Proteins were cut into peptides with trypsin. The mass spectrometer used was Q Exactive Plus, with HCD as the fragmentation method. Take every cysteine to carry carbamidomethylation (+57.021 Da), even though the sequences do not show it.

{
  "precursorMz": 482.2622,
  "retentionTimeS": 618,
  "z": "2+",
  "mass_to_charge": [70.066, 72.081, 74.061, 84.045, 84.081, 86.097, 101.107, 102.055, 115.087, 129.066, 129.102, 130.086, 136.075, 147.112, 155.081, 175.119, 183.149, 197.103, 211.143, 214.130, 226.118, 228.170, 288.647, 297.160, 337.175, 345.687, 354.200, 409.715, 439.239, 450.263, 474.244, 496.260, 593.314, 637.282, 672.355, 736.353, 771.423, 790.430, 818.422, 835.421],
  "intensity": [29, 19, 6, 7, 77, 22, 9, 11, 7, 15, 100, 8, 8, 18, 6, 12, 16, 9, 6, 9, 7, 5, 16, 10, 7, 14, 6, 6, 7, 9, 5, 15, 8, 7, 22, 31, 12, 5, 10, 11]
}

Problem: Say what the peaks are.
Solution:
| m/z | ion |
|---|---|
| 147.112 | y1 +K |
| 637.282 | y5 |
| 736.353 | y6 +V |
| 835.421 | y7 +V |
| 228.170 | b2 +KV |
| 129.102 | y1-H2O |
| 130.086 | y1-NH3 |
| 672.355 | y6-CH4SO |
| 771.423 | y7-CH4SO |
| 211.143 | b2-NH3 |
| 101.107 | a1 |
| 450.263 | precursor-CH4SO²⁺ |
| 72.081 | V immonium |
| 84.045 | E-H2O immonium |
| 84.081 | K-NH3 immonium |
| 102.055 | E immonium |

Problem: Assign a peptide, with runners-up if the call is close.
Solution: KVVEDM[+15.9949]VK
Confidence: 99%
Other possibilities: -

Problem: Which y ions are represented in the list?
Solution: y1, y5, y6 and y7.